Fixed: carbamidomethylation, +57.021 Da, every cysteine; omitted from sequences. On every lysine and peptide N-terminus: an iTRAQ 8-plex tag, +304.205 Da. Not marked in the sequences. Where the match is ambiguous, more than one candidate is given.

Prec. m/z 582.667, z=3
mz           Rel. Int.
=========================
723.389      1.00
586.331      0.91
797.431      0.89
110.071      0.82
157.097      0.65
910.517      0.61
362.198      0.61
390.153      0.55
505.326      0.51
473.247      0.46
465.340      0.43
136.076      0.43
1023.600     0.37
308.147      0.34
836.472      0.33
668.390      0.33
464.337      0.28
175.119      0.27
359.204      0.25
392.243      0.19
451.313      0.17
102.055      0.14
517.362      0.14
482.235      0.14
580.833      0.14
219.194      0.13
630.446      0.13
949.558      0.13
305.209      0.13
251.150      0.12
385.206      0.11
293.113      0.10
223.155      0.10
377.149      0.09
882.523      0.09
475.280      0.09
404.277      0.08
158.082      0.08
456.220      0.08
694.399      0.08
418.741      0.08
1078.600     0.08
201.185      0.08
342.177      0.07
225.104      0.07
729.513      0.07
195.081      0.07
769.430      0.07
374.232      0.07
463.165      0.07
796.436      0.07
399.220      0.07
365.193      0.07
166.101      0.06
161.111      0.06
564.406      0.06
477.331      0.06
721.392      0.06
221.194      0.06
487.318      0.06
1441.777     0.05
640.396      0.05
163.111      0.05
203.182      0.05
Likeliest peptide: SIYELLHLNPSR
Posterior probability: 0.99
Next best: -
Elemental formula: C72[13C]7H128N21[15N]O22 | Theoretical neutral mass: 1744.9779 Da | Intensity explained: 68% | Backbone bonds with an ion: 10 of 11 | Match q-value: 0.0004 | Source protein: Uncharacterized protein (PTTT1_LOCUS36938, A0A8J9X7E0) | Organism: Phaeodactylum tricornutum | Order taken from the database: P10-S11
Assignments: immonium E = 102.055; immonium H = 110.071; immonium Y = 136.076; y1 = 175.119; int(LH-CO) = 223.155; int(LH) = 251.150; int(YE) = 293.113; y3-NH3 = 342.177; y3 = 359.204; y6 2+ = 362.198; int(HLN) = 365.193; b1 = 392.243; y7 2+ = 418.741; y4-NH3 = 456.220; y4 = 473.247; y8 2+ = 475.280; a2 = 477.331; b2-H2O = 487.318; b2 = 505.326; b7 2+ = 580.833; y5 = 586.331; a3 = 640.396; b3 = 668.390; b9 2+ = 694.399; y6 = 723.389; b4 = 797.431; y7 = 836.472; a5 = 882.523; b5 = 910.517; y8 = 949.558; b6 = 1023.600; y9 = 1078.600

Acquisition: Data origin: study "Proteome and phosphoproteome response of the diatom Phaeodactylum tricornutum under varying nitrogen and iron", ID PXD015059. Sample organism: Phaeodactylum tricornutum. Sample conditions: material: cells. Proteins were subjected to digestion with trypsin. Spectra were acquired on LTQ Orbitrap Velos.